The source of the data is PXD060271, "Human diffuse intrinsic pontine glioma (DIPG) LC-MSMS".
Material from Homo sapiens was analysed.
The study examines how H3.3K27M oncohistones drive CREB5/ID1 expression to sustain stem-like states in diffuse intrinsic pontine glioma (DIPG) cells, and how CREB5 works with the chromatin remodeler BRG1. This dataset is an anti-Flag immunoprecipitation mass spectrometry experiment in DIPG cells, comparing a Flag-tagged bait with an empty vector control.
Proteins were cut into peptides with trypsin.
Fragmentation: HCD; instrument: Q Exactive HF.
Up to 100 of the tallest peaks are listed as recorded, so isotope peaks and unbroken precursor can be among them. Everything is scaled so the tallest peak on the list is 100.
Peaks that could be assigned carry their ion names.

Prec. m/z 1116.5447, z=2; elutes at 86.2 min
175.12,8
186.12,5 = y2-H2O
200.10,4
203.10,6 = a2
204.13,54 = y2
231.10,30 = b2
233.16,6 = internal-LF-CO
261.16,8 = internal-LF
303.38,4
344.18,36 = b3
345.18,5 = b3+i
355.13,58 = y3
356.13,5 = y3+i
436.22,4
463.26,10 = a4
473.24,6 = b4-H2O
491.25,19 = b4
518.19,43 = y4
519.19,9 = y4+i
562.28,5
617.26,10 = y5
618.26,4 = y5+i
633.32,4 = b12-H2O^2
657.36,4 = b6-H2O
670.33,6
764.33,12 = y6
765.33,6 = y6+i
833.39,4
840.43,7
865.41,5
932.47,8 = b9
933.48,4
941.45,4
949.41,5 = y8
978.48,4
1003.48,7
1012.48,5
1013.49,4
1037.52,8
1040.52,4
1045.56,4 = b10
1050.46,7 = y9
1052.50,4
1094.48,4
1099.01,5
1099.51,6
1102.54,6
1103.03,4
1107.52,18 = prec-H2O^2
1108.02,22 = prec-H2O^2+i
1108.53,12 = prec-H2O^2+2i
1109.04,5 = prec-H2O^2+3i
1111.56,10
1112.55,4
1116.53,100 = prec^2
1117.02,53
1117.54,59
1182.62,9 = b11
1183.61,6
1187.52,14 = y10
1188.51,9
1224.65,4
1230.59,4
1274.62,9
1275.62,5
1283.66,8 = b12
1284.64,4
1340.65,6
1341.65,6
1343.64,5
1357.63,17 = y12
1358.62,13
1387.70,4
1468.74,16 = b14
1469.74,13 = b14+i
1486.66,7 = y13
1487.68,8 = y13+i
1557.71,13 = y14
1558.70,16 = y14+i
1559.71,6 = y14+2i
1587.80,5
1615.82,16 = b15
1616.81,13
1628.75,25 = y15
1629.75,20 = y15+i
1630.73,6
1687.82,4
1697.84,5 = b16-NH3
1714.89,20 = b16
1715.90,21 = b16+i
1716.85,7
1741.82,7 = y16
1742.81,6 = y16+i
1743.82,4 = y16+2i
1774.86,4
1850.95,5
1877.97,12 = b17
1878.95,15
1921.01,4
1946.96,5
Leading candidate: TELFIAAEGIHTGQFVYC(+47.98)GK (90%)
Modifications: trioxidation on C18; Calculated monoisotopic mass: 2231.0569 Da; Explained intensity: 67%; Backbone bonds with an ion: 16 of 19; Protein match: Large ribosomal subunit protein uL2 (RPL8, P62917); Protein positions: 73-92; Stretches of unproven order: T1-E2, G13-Q14, G19-K20